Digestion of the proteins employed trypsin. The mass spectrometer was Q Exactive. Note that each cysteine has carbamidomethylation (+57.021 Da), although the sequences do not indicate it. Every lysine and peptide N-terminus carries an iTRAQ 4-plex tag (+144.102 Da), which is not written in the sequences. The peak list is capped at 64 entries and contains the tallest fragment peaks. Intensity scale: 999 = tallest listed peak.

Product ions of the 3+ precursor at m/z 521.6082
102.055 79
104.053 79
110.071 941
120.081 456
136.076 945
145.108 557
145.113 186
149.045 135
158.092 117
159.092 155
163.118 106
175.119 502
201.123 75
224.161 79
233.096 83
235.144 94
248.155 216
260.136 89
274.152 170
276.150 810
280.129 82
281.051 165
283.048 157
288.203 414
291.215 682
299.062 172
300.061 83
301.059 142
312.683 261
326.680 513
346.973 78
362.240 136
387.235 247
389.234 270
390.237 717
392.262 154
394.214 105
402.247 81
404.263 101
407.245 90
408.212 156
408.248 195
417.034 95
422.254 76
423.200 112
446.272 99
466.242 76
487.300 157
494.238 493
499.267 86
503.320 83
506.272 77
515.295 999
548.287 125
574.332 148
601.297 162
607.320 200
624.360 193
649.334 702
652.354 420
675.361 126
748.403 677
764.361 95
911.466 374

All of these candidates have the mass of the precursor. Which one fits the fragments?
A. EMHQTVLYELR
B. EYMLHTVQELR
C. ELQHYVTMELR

The answer is C, ELQHYVTMELR. Matched b and y ions: 3 for A, 3 for B and 12 for C.

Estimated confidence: 99%
Interpreted peaks: y1 (175.119); y2 (288.203); y4 (548.287); y5 (649.334); y6 (748.403); y7 (911.466); b1 (274.152); b2 (387.235); b3 (515.295); b4 (652.354); b4++ (326.680); b5++ (408.212); y1-NH3 (158.092); b7-H2O++ (499.267); a3 (487.300); a4 (624.360); int. VT (201.123); int. TM (233.096); immonium E (102.055); immonium M (104.053); immonium H (110.071); immonium Y (136.076); cleaved tag (145.108)